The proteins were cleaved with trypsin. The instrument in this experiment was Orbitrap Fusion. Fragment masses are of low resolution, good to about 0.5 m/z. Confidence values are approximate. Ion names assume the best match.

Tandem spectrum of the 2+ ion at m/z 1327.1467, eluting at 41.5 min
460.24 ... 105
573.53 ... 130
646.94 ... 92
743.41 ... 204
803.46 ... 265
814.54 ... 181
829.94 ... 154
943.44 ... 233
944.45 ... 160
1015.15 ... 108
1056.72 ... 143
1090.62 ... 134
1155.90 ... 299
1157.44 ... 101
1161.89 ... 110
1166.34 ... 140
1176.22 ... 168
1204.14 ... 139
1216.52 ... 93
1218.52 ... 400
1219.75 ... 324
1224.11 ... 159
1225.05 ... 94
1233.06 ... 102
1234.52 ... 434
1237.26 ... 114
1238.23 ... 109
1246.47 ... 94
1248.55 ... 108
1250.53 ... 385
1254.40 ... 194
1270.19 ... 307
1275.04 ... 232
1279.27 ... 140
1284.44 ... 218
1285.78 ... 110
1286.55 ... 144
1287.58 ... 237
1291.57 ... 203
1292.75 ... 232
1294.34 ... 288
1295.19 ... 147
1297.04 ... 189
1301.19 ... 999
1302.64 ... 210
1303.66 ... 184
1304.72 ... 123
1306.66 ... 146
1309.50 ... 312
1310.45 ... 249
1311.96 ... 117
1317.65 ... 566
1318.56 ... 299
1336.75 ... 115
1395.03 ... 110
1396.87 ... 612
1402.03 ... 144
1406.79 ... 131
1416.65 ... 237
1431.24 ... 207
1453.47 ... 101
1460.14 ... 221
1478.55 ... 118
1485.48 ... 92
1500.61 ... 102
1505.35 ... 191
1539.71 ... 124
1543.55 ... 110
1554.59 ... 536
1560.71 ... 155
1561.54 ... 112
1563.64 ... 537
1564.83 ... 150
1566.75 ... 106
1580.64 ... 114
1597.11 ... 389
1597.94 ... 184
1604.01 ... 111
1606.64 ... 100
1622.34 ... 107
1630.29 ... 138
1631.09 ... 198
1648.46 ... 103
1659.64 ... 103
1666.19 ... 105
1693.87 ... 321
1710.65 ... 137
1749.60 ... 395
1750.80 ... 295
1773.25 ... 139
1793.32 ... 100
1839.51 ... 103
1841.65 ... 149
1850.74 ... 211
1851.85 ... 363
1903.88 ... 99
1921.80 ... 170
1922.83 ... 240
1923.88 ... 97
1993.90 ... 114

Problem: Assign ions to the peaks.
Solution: y4 460.24, y7 743.41, b9 803.46, y8 814.54, y9 or b11-18 943.44, y10 1056.72, b12 1090.62, y24(2+) 1234.52, y12 1317.65, b14 1336.75, y13 1416.65, y14 1563.64, y14 isotope 1564.83, b16-17 1580.64, b17 1710.65, y16 1749.60, y16 isotope 1750.80, y17 1850.74, y18-18 1903.88, y18 1921.80, y18 isotope 1922.83

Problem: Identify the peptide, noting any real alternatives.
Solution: DAGVGFNAATGEFVNM[Oxidation]IEAGIIDPTK
Match probability: 0.99